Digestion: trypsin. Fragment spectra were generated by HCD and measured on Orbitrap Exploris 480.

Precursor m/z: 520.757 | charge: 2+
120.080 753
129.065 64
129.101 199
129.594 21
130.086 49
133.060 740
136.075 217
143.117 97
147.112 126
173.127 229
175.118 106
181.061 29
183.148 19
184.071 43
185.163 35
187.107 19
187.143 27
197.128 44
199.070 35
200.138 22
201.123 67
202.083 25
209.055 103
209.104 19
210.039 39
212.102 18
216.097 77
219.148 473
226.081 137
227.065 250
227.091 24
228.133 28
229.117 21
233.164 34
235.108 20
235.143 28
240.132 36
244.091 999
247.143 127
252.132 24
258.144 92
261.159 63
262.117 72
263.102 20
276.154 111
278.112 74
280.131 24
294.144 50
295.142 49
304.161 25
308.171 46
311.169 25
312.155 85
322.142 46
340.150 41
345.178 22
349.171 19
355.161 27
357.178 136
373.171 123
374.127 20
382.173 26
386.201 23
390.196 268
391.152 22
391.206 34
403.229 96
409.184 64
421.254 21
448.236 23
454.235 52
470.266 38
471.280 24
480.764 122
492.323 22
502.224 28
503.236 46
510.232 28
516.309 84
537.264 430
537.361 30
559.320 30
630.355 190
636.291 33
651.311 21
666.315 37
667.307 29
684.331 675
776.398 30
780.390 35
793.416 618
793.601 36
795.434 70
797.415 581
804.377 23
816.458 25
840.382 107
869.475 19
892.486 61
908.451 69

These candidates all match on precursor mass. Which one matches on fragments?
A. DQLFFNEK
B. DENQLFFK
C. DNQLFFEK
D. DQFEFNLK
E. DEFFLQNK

Select A (DQLFFNEK).

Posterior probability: 0.99
Assignments: y(1) (147.112); y(2) (276.154); y(3) (390.196); y(4) (537.264); y(5) (684.331); y(6) (797.415); b(2) (244.091); b(3) (357.178); b(5) (651.311); y(1)-H2O (129.101); y(1)-NH3 (130.086); y(2)-H2O (258.144); y(3)-NH3 (373.171); y(5)-H2O (666.315); y(5)-NH3 (667.307); y(6)-NH3 (780.390); y(7)-NH3 (908.451); y(7)-H2O^2+ (454.235); b(2)-H2O (226.081); b(2)-NH3 (227.065); b(3)-NH3 (340.150); a(2) (216.097); internal-LF-CO (233.164); internal-LF (261.159); internal-FN (262.117); internal-FF (295.142); internal-FFN (409.184); Imm-F (120.080)